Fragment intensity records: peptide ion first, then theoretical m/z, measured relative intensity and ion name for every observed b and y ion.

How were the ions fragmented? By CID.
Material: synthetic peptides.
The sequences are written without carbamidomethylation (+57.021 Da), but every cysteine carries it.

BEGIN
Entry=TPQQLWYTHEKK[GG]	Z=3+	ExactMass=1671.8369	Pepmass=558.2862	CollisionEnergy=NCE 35
199.108[166] <b_2>,
259.650[55] <y_3 2+>,
261.156[222] <y_1>,
327.166[55] <b_3>,
328.180[333] <y_4 2+>,
378.704[388] <y_5 2+>,
389.251[111] <y_2>,
455.225[111] <b_4>,
460.235[777] <y_6 2+>,
518.293[555] <y_3>,
553.275[111] <y_7 2+>,
568.309[111] <b_5>,
578.283[55] <b_9 2+>,
609.817[999] <y_8 2+>,
642.804[111] <b_10 2+>,
655.352[500] <y_4>,
673.846[888] <y_9 2+>,
706.852[222] <b_11 2+>,
737.875[610] <y_10 2+>,
754.388[222] <b_6>,
756.400[333] <y_5>,
786.402[333] <y_11 2+>,
917.452[55] <b_7>,
919.463[111] <y_6>
END

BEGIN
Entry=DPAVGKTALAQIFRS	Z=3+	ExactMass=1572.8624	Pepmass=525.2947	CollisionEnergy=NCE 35
213.087[83] <b_2>,
261.655[42] <y_4 2+>,
262.151[83] <y_2>,
284.124[375] <b_3>,
325.685[62] <y_5 2+>,
361.203[62] <y_6 2+>,
370.701[42] <b_8 2+>,
383.193[416] <b_4>,
409.219[645] <y_3>,
417.745[104] <y_7 2+>,
427.243[146] <b_9 2+>,
440.214[104] <b_5>,
453.264[83] <y_8 2+>,
462.761[354] <b_10 2+>,
503.788[166] <y_9 2+>,
567.835[42] <y_10 2+>,
568.309[42] <b_6>,
583.332[395] <b_12 2+>,
596.346[999] <y_11 2+>,
645.880[333] <y_12 2+>,
650.362[375] <y_5>,
656.867[62] <b_13 2+>,
669.357[42] <b_7>,
681.399[437] <y_13 2+>,
721.399[146] <y_6>,
734.917[208] <b_14 2+>,
740.394[83] <b_8>,
834.483[21] <y_7>,
853.478[146] <b_9>,
924.515[83] <b_10>,
1052.573[62] <b_11>
END

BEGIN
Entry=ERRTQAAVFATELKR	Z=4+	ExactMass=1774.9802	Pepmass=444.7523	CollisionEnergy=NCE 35
175.119[184] <y_1>,
208.653[163] <y_3 2+>,
216.134[20] <y_5 3+>,
272.154[163] <b_4 2+>,
273.174[41] <y_4 2+>,
286.151[20] <b_2>,
303.214[143] <y_2>,
321.859[184] <y_8 3+>,
323.698[143] <y_5 2+>,
345.538[41] <y_9 3+>,
353.861[41] <b_9 3+>,
359.216[82] <y_6 2+>,
369.217[20] <y_10 3+>,
371.701[41] <b_6 2+>,
377.540[41] <b_10 3+>,
407.220[347] <b_7 2+>,
411.223[122] <b_11 3+>,
416.298[734] <y_3>,
432.751[102] <y_7 2+>,
454.237[41] <b_12 3+>,
456.754[428] <b_8 2+>,
482.285[693] <y_8 2+>,
491.932[41] <b_13 3+>,
517.803[41] <y_9 2+>,
530.288[510] <b_9 2+>,
534.630[61] <b_14 3+>,
543.300[82] <b_4>,
545.341[999] <y_4>,
549.653[449] <y_14 3+>,
553.322[184] <y_10 2+>,
565.807[775] <b_10 2+>,
616.331[184] <b_11 2+>,
617.351[61] <y_11 2+>,
646.388[163] <y_5>,
680.852[143] <b_12 2+>,
717.425[41] <y_6>,
737.394[20] <b_13 2+>
END

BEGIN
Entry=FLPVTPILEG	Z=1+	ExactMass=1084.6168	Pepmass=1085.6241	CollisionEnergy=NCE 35
358.213[10] <b_3>,
528.303[619] <y_5>,
558.329[80] <b_5>,
629.350[200] <y_6>,
655.381[20] <b_6>,
768.465[140] <b_7>,
825.472[999] <y_8>,
881.549[350] <b_8>,
938.556[10] <y_9>,
1010.592[619] <b_9>
END

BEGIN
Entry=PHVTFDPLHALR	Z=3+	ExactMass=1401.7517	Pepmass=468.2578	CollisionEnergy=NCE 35
175.119[30] <y_1>,
235.119[360] <b_2>,
248.653[280] <y_4 2+>,
288.203[40] <y_2>,
305.195[30] <y_5 2+>,
334.187[50] <b_3>,
349.169[30] <b_6 2+>,
353.722[999] <y_6 2+>,
359.240[180] <y_3>,
397.695[30] <b_7 2+>,
411.235[70] <y_7 2+>,
435.235[20] <b_4>,
454.237[60] <b_8 2+>,
484.769[70] <y_8 2+>,
496.299[340] <y_4>,
522.767[50] <b_9 2+>,
535.293[290] <y_9 2+>,
558.285[30] <b_10 2+>,
582.303[20] <b_5>,
584.827[539] <y_10 2+>,
609.383[70] <y_5>,
614.827[10] <b_11 2+>,
653.357[40] <y_11 2+>,
697.330[480] <b_6>,
706.436[110] <y_6>,
794.383[20] <b_7>,
821.463[30] <y_7>,
907.467[50] <b_8>,
968.531[20] <y_8>
END

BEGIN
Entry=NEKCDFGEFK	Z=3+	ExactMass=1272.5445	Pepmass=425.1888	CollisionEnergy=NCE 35
147.113[30] <y_1>,
240.626[40] <y_4 2+>,
244.093[100] <b_2>,
294.181[230] <y_2>,
314.160[100] <y_5 2+>,
324.126[100] <b_5 2+>,
372.188[40] <b_3>,
397.661[330] <b_6 2+>,
451.689[40] <y_7 2+>,
480.245[999] <y_4>,
490.693[140] <b_8 2+>,
515.737[440] <y_8 2+>,
532.218[20] <b_4>,
564.227[40] <b_9 2+>,
580.258[190] <y_9 2+>,
627.314[110] <y_5>,
647.245[120] <b_5>,
742.341[30] <y_6>,
794.314[20] <b_6>,
902.371[20] <y_7>
END

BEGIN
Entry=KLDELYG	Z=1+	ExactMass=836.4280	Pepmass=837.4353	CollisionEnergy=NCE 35
352.187[10] <y_3>,
357.213[110] <b_3>,
481.229[10] <y_4>,
486.256[110] <b_4>,
599.340[589] <b_5>,
709.340[30] <y_6>,
762.403[999] <b_6>
END

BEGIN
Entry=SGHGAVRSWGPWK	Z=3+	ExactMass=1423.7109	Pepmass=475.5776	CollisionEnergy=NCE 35
147.113[75] <y_1>,
215.626[19] <y_3 2+>,
244.137[19] <y_4 2+>,
282.120[94] <b_3>,
333.192[38] <y_2>,
339.141[19] <b_4>,
376.694[151] <b_8 2+>,
380.692[38] <y_6 2+>,
410.178[75] <b_5>,
430.245[57] <y_3>,
458.743[283] <y_7 2+>,
469.733[509] <b_9 2+>,
487.266[38] <y_4>,
498.244[75] <b_10 2+>,
508.277[57] <y_8 2+>,
509.247[38] <b_6>,
543.796[113] <y_9 2+>,
546.770[57] <b_11 2+>,
572.307[999] <y_10 2+>,
639.810[321] <b_12 2+>,
640.836[226] <y_11 2+>,
665.348[38] <b_7>,
669.347[19] <y_12 2+>,
673.346[94] <y_5>,
760.378[19] <y_6>
END

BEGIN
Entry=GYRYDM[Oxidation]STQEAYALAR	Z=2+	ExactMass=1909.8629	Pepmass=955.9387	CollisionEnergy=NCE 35
655.283[999] <b_5>,
664.378[285] <y_6>,
1247.500[143] <b_10>,
1256.594[714] <y_11>
END